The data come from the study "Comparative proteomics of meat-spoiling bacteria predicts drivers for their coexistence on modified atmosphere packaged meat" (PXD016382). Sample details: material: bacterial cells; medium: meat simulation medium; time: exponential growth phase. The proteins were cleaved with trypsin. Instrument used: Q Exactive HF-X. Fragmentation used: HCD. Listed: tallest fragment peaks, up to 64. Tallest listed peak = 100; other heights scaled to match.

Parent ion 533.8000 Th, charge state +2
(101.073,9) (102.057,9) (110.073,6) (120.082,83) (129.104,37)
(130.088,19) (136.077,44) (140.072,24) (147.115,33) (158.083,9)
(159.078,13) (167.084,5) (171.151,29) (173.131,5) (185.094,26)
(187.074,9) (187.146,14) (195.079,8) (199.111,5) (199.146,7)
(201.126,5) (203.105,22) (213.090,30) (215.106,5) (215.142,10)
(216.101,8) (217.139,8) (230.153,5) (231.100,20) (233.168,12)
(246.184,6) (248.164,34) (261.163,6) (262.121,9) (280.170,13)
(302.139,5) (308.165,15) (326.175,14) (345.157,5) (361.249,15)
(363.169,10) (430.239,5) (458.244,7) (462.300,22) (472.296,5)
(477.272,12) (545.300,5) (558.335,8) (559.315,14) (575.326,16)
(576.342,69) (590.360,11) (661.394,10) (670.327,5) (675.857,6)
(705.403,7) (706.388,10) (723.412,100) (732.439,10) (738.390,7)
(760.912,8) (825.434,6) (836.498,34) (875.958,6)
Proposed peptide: ETLFNTLTK
Assignment confidence: 0.99
Next best: none
Formula: C48H79N11O16 | Theoretical neutral mass: 1065.5706 Da | Error: +13.9 ppm | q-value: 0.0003 | From protein: Malonyl CoA-acyl carrier protein transacylase (KII88_02125, A0AB35FY53) | Residues: 237-245 | Organism: Leuconostoc gelidum | Order not shown by the fragments: E1-T2
Labelled peaks: a1 (102.057), immonium F (120.082), y1-H2O (129.104), y1-NH3 (130.088), y1 (147.115), int(TL-CO) (187.146), a2 (203.105), b2-H2O (213.090), int(TL) (215.142), int(NT) (216.101), y2-H2O (230.153), b2 (231.100), int(LF-CO) (233.168), y2 (248.164), int(LF) (261.163), int(FN) (262.121), b3-H2O (326.175), int(FNT-H2O) (345.157), y3 (361.249), int(FNT) (363.169), y4 (462.300), y5-H2O (558.335), y5-NH3 (559.315), y5 (576.342), y6-H2O (705.403), y6-NH3 (706.388), y6 (723.412), y7 (836.498)
Apparently also in the isolation window: KAFDIYQAALSSGVK/3 at m/z 533.30, with y2 (246.184), y5 (477.272), b5 (575.326), y6 (590.360), y7 (661.394), y8 (732.439), b6 (738.390)